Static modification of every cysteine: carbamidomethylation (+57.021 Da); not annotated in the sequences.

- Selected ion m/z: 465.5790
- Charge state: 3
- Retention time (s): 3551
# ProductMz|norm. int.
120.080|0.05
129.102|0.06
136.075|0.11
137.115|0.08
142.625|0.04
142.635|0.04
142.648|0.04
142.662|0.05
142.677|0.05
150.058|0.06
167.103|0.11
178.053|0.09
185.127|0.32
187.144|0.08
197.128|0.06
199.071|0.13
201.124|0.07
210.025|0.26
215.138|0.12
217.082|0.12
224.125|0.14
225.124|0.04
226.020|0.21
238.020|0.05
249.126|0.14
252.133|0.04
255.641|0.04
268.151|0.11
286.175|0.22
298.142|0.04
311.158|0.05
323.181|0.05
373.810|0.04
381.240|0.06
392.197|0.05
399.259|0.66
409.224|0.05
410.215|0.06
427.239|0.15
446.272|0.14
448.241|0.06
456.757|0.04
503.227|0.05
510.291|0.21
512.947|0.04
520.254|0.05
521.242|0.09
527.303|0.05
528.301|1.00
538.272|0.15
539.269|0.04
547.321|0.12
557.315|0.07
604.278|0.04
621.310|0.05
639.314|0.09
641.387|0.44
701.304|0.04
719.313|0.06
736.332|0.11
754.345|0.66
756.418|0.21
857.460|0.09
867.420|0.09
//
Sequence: K[+8.0142]GESQTDIEITR[+10.0083], probability 99%
Chemical formula: C44[13C]12H97N11[15N]6O23 | Mass error: -1.2 ppm | Bonds covered: 9 of 11 | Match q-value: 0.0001 | Taxon: Homo sapiens | Observed mass: 1393.715 Da
Fragment matches:
y1+: 185.127
internal IT-CO: 187.144
internal IT-H2O: 197.128
internal ES-H2O: 199.071
internal IT: 215.138
internal ES: 217.082
y2+: 286.175
b6-H2O++: 311.158
b3+: 323.181
b4-H2O+: 392.197
y3+: 399.259
b4+: 410.215
y4-H2O+: 510.291
b5-H2O+: 520.254
b5-NH3+: 521.242
y4+: 528.301
b5+: 538.272
b6-H2O+: 621.310
b6+: 639.314
y5+: 641.387
b7-H2O+: 736.332
b7+: 754.345
y6+: 756.418
y7+: 857.460
b8+: 867.420

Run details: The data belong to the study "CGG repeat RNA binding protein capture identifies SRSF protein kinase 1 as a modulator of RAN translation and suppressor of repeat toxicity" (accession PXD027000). The biological source of the sample is Homo sapiens. Sample conditions: strain: HEK293T; material: cells; extract: FLAG pull-down of PP7-tagged RNA. The sample was digested using trypsin. Fragmentation: HCD; instrument: Orbitrap Fusion.